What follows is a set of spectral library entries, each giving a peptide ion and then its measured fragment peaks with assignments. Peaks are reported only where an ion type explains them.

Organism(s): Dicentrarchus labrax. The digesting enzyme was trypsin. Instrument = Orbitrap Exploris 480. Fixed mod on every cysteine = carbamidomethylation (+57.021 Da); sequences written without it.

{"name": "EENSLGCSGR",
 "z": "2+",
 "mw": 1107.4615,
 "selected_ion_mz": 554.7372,
 "mz_array": [850.384, 833.360, 832.379, 736.341, 649.310, 546.227, 536.225, 519.200, 479.205, 460.165, 442.157, 373.138, 355.124, 319.173, 302.148, 259.092, 244.094, 241.082, 232.141, 231.098, 226.082, 202.082, 184.072, 175.119, 174.087],
 "intensity_array": [26, 5, 2, 23, 29, 2, 100, 2, 10, 2, 12, 3, 15, 11, 2, 9, 3, 15, 4, 16, 4, 6, 4, 6, 4],
 "label": ["y8", "y8-NH3", "y8-H2O", "y7", "y6", "prec-NH3^2", "y5", "y5-NH3", "y4", "b4", "b4-H2O", "b3", "b3-H2O", "y3", "y3-NH3", "b2", "int(EN)", "b2-H2O", "y2", "a2", "int(EN-H2O)", "int(NS)", "int(NS-H2O)", "y1", "int(NS-CO)"]}
Confidence in the match: high

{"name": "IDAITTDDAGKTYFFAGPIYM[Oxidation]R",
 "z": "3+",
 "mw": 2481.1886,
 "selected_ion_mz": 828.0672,
 "mz_array": [1381.657, 1317.670, 1280.610, 1185.571, 1117.556, 1083.524, 1053.553, 1035.490, 1003.492, 970.481, 953.450, 906.484, 823.411, 759.413, 752.378, 695.352, 688.380, 631.358, 542.267, 485.215, 348.180, 300.155, 229.118, 215.138, 201.123, 197.128, 186.124, 175.120, 136.076, 120.081],
 "intensity_array": [17, 19, 10, 10, 26, 15, 17, 27, 22, 24, 11, 21, 28, 25, 43, 19, 32, 15, 10, 12, 13, 100, 83, 9, 18, 25, 12, 9, 18, 90],
 "label": ["y11", "y11-CH4SO", "y10", "b12-NH3", "y9", "b11-H2O", "y9-CH4SO", "y18^2", "y18-CH4SO^2", "y8", "y8-NH3", "y8-CH4SO", "y7", "y7-CH4SO", "y6", "y5", "y6-CH4SO", "y5-CH4SO", "b11-H2O^2", "y3", "y5^2", "b3", "b2", "int(IT)", "a2", "int(IT-H2O)", "int(GK)", "y1", "Y immonium", "F immonium"]}
Confidence in the match: high

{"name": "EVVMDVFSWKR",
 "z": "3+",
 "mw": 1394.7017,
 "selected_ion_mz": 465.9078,
 "mz_array": [1068.524, 937.489, 822.463, 723.393, 584.302, 576.325, 534.768, 526.259, 489.294, 469.248, 411.734, 362.202, 346.143, 310.175, 303.213, 288.667, 247.144, 247.074, 231.116, 229.119, 219.149, 219.080, 215.103, 211.108, 203.121, 201.123, 187.107, 175.119, 159.092, 120.081],
 "intensity_array": [15, 72, 36, 100, 16, 66, 69, 3, 15, 44, 27, 26, 39, 11, 7, 6, 5, 45, 12, 14, 7, 10, 11, 14, 49, 80, 31, 35, 3, 28],
 "label": ["y8", "y7", "y6", "y5", "y9^2", "y4", "y8^2", "y8-NH3^2", "y3", "y7^2", "y6^2", "y5^2", "int(VMD)", "b3-H2O", "y2", "y4^2", "int(VF)", "int(MD)", "int(VM)", "b2", "int(VF-CO)", "int(MD-CO)", "int(DV)", "b2-H2O", "int(VM-CO)", "a2", "int(DV-CO)", "y1", "W immonium", "F immonium"]}
Confidence in the match: high